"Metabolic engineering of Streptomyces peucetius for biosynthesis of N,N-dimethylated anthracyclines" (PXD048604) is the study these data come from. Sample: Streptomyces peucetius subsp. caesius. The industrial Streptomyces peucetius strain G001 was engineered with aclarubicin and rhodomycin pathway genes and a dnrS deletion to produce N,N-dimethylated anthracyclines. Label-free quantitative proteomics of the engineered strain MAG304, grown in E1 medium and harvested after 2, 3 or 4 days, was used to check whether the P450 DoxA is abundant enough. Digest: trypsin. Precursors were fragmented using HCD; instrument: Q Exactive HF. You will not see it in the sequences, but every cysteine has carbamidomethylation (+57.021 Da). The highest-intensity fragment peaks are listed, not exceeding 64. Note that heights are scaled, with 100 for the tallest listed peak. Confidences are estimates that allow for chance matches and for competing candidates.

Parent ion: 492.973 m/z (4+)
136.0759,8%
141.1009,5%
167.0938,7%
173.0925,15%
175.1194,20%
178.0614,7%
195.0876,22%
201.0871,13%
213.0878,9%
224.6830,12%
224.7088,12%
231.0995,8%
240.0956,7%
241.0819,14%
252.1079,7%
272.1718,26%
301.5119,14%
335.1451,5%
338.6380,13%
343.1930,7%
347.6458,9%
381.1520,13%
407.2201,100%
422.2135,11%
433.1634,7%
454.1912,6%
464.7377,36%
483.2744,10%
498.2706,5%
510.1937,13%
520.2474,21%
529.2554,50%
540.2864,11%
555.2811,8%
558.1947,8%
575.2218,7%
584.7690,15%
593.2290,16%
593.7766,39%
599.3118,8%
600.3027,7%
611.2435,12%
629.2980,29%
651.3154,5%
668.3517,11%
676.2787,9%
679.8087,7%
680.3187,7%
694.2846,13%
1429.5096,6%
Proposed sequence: GHGEETTAEEDGAQERPR, 99%
Modifications: none; Bond coverage: 13 of 17; Observed mass: 1967.863 Da; Order not fixed by the main ion series: G1-H2, G12-A13, Q14-R16
Assignments: [(167.09, "a2"), (173.09, "int(TA)"), (175.12, "y1"), (195.09, "b2"), (201.09, "int(AE)"), (213.09, "int(ET-H2O)"), (231.10, "int(ET)"), (252.11, "b3"), (272.17, "y2"), (343.19, "y5 2+"), (347.65, "b7-H2O 2+"), (381.15, "b4"), (407.22, "y7 2+"), (464.74, "y8 2+"), (510.19, "b5"), (520.25, "y9-H2O 2+"), (529.26, "y9 2+"), (540.29, "y4-NH3"), (584.77, "y10-H2O 2+"), (593.23, "b6-H2O"), (593.78, "y10 2+"), (611.24, "b6"), (629.30, "y11 2+"), (668.35, "y5-NH3"), (694.28, "b7-H2O")]